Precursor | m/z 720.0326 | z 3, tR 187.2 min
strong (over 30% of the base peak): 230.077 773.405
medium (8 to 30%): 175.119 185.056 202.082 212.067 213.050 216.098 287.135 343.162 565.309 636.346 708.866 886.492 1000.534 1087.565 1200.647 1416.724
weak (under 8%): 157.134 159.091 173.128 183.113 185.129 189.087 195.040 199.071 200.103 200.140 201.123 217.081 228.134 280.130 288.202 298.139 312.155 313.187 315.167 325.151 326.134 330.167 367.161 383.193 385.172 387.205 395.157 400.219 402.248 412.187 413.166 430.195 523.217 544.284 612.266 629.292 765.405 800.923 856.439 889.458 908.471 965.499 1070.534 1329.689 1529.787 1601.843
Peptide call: DNLSQALSELSNLHAYNLR
Confidence: high
Modifications: none
Precursor mass error: -2.5 ppm
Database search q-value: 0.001
Source protein: Hemoglobin alpha, subunit D (HBAD, A0A674HCY7)
Organism: Taeniopygia guttata
Measured neutral mass: 2157.076 Da
Order taken from the database: D1-N2
Peaks accounted for: 230.077: b2 | 773.405: y6 | 636.346: y5 | 1087.565: y9 | 1416.724: y12 | 287.135: int. SQA | 343.162: b3 | 216.098: int. SQ | 202.082: a2 | 565.309: y4 | 212.067: b2-H2O | 1200.647: y10 | 213.050: b2-NH3 | 886.492: y7 | 1000.534: y8 | 708.866: y12++ | 175.119: y1 | 315.167: a3 | 1329.689: y11 | 402.248: y3 | 800.923: y14++ | 201.123: int. LS | 765.405: y13++ | 412.187: b4-H2O | 217.081: int. SE | 330.167: int. LSE | 413.166: b4-NH3 | 326.134: b3-NH3 | 312.155: int. LSE-H2O | 400.219: int. LSQA | 199.071: int. SE-H2O | 629.292: b6 | 200.103: int. QA | 908.471: y16++ | 288.202: y2 | 157.134: int. AL-CO | 183.113: int. LS-H2O | 200.140: int. NL-CO | 325.151: b3-H2O | 430.195: b4 | 185.129: int. AL | 313.187: int. QAL | 612.266: b6-NH3 | 544.284: y9++ | 189.087: int. SE-CO | 856.439: y15-NH3++ | 1070.534: y9-NH3 | 387.205: y6++ | 173.128: int. LS-CO | 228.134: int. NL

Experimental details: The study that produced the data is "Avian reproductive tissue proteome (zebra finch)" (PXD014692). Biological source: Taeniopygia guttata. Sample conditions: run type: fraction series; extract: RIPA buffer protein extract, SDS-PAGE in-gel tryptic digest. The enzyme used for digestion was trypsin. Measured on Q Exactive (HCD).